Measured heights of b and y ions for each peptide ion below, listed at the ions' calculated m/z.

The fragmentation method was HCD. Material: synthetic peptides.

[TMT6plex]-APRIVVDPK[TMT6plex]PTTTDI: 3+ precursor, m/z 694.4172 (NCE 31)
peak 247.129 1 y2
peak 277.684 1 b3 2+
peak 301.207 1 b1
peak 433.295 1 b6 2+
peak 490.808 100 b7 2+
peak 647.325 3 y6
peak 717.964 4 b9 2+
peak 980.609 1 b7
peak 1101.635 12 y8

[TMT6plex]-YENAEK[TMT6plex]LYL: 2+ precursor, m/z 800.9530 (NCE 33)
peak 295.165 3 y2
peak 393.234 27 b1
peak 522.276 26 b2
peak 597.332 70 b6 2+
peak 636.319 14 b3
peak 653.874 100 b7 2+
peak 707.356 10 b4
peak 735.406 92 b8 2+
peak 765.507 22 y4
peak 836.399 25 b5
peak 894.550 9 y5
peak 965.587 11 y6
peak 1079.630 18 y7
peak 1208.672 18 y8

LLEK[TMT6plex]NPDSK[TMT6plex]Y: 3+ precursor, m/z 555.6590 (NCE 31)
peak 182.081 12 y1
peak 227.175 17 b2
peak 357.242 9 b4 2+
peak 419.729 42 y5 2+
peak 539.339 23 y2
peak 626.371 68 y3
peak 655.379 29 y7 2+
peak 713.476 17 b4
peak 719.901 43 y8 2+
peak 741.398 46 y4
peak 776.443 9 y9 2+
peak 827.519 37 b5
peak 838.451 100 y5
peak 952.494 22 y6

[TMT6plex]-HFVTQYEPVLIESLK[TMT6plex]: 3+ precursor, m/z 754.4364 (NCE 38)
peak 257.652 7 b2 2+
peak 307.187 18 b3 2+
peak 357.710 13 b4 2+
peak 367.229 43 b1
peak 376.276 100 y1
peak 421.740 59 b5 2+
peak 489.360 43 y2
peak 503.271 31 b6 2+
peak 514.298 51 b2
peak 564.365 1 y8 2+
peak 567.793 38 b7 2+
peak 576.392 91 y3
peak 613.366 61 b3
peak 616.319 33 b8 2+
peak 665.853 7 b9 2+
peak 705.434 95 y4
peak 714.414 31 b4
peak 722.395 1 b10 2+
peak 818.518 51 y5
peak 842.472 55 b5
peak 931.603 27 y6
peak 1005.536 20 b6
peak 1030.671 4 y7
peak 1127.724 17 y8
peak 1134.578 44 b7
peak 1231.631 2 b8
peak 1256.766 2 y9
peak 1330.699 3 b9
peak 1443.783 1 b10

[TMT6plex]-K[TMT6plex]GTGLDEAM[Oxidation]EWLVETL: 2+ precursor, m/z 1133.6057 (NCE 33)
peak 132.102 3 y1
peak 233.150 10 y2
peak 362.192 3 y3
peak 461.261 1 y4
peak 574.345 1 y5
peak 587.428 9 b1
peak 615.858 16 b8 2+
peak 644.450 2 b2
peak 689.376 20 b9 2+
peak 745.497 2 b3
peak 753.897 100 b10 2+
peak 760.424 1 y6
peak 802.519 2 b4
peak 846.937 79 b11 2+
peak 889.467 14 y7
peak 903.479 63 b12 2+
peak 915.603 4 b5
peak 953.013 24 b13 2+
peak 1017.535 11 b14 2+
peak 1030.630 14 b6
peak 1068.058 2 b15 2+
peak 1159.672 6 b7
peak 1230.709 6 b8
peak 1377.745 2 b9
peak 1506.787 3 b10

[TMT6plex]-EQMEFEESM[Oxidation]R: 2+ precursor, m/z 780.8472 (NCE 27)
peak 175.119 76 y1
peak 322.154 7 y2
peak 359.213 100 b1
peak 409.186 74 y3
peak 487.271 52 b2
peak 538.229 58 y4
peak 618.312 32 b3
peak 667.272 8 y5
peak 814.340 35 y6
peak 894.423 34 b5
peak 943.383 6 y7
peak 1023.465 65 b6
peak 1074.423 10 y8
peak 1152.508 57 b7
peak 1202.482 17 y9
peak 1239.540 14 b8
peak 1386.575 6 b9

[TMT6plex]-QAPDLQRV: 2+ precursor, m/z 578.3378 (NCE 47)
peak 118.086 3 y1
peak 274.187 10 y2
peak 358.229 90 b1
peak 402.246 5 y3
peak 429.266 73 b2
peak 515.330 50 y4
peak 519.798 1 b7 2+
peak 526.319 2 b3
peak 630.357 2 y5
peak 641.346 100 b4
peak 727.410 9 y6
peak 754.430 9 b5
peak 798.447 6 y7
peak 882.488 6 b6